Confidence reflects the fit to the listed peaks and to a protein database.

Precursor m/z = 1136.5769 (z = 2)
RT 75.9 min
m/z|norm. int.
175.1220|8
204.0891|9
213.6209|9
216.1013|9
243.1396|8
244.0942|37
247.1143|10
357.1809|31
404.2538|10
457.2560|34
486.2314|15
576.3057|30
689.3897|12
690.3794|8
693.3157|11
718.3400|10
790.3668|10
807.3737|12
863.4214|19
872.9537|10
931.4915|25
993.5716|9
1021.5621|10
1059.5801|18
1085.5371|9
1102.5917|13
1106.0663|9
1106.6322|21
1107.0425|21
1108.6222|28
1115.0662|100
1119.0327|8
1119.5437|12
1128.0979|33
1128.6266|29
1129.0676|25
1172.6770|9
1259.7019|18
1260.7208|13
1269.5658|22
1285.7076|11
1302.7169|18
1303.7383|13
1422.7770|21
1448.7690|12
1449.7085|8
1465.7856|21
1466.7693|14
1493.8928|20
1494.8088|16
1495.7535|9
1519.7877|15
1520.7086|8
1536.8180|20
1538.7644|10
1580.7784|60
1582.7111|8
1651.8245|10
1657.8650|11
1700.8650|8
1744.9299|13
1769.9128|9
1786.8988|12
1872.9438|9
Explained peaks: 404.2538 y3 +KEK; 576.3057 y5 +GD; 689.3897 y6 +I; 931.4915 y8 +NQ; 1102.5917 y9 +K[+43.0058]; 1302.7169 y11 +SL; 1465.7856 y12 +Y; 1536.8180 y13 +A; 1786.8988 y15 +SY; 244.0942 b2 +NE; 357.1809 b3 +L; 486.2314 b4 +E; 1448.7690 y12-NH3; 1519.7877 y13-NH3; 216.1013 a2
Best candidate: NELESYAYSLK[+43.0058]NQIGDKEK
Probability correct: 0.60
Other candidates: something unlisted - 0.40
Neutral mass: 2271.139 Da

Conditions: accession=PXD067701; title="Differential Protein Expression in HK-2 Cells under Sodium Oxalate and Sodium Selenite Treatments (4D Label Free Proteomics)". The sample was prepared from Homo sapiens. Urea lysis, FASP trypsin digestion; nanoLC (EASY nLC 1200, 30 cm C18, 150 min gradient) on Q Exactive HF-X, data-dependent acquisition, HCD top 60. Experimental condition: strain: HK-2; material: cells. Cleavage enzyme: trypsin. For these spectra the fragmentation method was HCD.